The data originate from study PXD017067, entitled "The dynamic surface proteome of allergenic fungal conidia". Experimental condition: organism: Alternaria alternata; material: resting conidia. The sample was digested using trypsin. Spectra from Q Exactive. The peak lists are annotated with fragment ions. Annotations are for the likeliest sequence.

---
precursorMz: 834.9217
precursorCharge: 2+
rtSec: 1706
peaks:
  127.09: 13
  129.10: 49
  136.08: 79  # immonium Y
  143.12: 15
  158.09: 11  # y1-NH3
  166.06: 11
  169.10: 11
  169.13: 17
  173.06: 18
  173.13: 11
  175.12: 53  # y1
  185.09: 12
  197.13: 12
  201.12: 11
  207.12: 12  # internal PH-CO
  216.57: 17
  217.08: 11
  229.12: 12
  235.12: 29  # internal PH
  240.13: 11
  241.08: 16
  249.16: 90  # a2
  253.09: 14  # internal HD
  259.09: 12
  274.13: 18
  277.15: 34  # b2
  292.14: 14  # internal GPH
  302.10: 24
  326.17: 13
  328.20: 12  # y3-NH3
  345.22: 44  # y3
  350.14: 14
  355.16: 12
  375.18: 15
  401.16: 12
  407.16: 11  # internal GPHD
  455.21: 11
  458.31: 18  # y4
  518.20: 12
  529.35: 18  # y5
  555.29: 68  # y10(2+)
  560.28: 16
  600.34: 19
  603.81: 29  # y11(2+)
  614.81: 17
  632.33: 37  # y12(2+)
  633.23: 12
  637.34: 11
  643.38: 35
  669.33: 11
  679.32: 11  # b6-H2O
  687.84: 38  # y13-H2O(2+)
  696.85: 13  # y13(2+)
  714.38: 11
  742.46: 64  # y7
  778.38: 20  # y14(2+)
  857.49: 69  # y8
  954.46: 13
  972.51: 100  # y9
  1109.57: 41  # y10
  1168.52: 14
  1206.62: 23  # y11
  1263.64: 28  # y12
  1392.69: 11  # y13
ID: LYEGPHDDVNAIGIR 99%
Mods: none | Molecular formula: C73H113N21O24 | Theoretical neutral mass: 1667.8267 Da | Mass error: +1.3 ppm | From protein: Elongation factor 2 (AA0117_g10212, A0A177DKK1) | Order not shown by the fragments: V9-N10, G13-I14